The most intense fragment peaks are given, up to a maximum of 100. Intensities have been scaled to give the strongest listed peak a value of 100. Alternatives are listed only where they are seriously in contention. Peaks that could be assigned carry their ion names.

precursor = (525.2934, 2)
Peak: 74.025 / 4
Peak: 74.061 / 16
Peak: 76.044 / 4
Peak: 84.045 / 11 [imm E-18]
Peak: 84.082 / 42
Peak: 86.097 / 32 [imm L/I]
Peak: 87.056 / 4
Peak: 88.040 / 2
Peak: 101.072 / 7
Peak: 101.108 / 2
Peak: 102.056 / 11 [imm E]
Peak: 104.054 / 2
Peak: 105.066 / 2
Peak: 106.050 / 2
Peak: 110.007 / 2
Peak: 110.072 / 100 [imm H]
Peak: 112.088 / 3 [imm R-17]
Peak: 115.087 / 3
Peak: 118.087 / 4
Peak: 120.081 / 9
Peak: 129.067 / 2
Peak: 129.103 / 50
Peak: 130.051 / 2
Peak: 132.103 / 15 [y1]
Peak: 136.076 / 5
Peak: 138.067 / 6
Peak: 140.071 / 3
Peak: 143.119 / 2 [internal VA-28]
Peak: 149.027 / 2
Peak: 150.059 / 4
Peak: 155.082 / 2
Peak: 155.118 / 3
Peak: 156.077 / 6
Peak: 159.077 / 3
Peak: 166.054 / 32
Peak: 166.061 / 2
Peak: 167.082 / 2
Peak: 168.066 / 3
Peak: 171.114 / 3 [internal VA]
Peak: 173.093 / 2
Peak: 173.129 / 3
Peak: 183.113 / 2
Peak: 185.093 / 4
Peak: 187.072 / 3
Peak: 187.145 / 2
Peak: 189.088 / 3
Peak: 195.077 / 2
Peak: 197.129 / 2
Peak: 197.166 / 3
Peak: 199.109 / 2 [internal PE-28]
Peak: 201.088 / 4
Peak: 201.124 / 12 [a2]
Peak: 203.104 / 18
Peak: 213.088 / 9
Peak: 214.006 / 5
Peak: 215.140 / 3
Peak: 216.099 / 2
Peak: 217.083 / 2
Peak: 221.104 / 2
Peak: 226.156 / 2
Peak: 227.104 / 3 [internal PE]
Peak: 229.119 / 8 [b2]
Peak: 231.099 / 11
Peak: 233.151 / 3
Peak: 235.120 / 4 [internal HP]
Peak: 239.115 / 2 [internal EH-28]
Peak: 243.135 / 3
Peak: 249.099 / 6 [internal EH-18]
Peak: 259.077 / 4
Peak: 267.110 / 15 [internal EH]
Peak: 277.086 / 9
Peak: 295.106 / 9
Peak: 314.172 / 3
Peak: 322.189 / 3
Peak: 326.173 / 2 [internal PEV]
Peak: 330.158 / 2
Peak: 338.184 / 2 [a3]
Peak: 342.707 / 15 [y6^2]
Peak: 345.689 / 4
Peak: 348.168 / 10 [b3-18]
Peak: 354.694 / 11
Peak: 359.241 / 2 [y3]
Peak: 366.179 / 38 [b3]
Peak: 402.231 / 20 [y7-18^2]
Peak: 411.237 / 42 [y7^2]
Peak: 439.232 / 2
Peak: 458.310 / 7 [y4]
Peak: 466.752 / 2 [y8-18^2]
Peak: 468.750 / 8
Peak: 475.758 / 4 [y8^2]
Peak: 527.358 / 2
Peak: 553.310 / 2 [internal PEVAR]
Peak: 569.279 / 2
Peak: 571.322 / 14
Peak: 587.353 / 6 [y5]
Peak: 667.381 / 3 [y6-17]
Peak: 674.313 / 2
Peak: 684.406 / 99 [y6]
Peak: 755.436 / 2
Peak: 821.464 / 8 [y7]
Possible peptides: {"VEHPEVARL": "confident, 99%"}
Explained intensity: 55% | Bonds covered: 7 of 8 | From protein: Probable ATP-dependent RNA helicase DDX17 (DDX17, Q92841) | Location: 136-144 | Observed mass: 1048.572 Da | Order not fixed by the main ion series: A7-R8

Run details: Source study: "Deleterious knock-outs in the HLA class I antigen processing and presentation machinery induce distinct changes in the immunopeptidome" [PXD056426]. Sample organism: Homo sapiens. These peptides were analyzed without prior protease digestion. Mass spectrometer Q Exactive HF, fragmentation HCD.